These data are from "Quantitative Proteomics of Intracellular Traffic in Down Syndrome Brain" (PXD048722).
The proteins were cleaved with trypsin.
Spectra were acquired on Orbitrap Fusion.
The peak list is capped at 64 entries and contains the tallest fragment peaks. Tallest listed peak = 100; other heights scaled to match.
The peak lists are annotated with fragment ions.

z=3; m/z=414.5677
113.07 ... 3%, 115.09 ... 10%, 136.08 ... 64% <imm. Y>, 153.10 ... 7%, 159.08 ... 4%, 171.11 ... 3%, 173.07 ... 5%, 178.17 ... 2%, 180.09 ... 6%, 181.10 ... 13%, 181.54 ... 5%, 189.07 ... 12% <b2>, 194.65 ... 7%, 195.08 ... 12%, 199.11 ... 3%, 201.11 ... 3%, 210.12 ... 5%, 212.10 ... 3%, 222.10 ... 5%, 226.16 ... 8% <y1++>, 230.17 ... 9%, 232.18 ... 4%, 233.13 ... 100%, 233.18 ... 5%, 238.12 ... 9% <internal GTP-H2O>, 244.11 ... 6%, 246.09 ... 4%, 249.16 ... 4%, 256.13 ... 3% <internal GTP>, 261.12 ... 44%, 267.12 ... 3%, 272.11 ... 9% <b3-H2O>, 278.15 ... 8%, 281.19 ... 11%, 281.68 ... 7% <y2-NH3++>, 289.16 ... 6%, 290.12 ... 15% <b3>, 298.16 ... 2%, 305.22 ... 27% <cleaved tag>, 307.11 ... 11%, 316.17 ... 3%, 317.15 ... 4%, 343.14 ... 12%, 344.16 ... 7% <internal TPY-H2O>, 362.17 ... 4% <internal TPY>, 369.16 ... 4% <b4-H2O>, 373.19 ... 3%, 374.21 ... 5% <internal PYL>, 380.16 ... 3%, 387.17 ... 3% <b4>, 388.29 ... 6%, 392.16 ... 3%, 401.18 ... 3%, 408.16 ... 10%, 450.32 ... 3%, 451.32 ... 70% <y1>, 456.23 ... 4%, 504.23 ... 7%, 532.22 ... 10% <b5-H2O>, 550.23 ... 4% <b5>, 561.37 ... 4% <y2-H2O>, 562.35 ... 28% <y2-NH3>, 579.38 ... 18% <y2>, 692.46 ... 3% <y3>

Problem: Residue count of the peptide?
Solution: A total of 8 residues.

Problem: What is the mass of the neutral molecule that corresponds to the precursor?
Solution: Evaluating 3 × (m/z − 1.00728) gives 1240.681 Da.

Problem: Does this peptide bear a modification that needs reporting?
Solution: Yes, record a TMTpro tag on K8.

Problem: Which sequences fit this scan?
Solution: MGTPYLQK[+304.2071]
Probability correct: 0.99
Alternative assignments: none close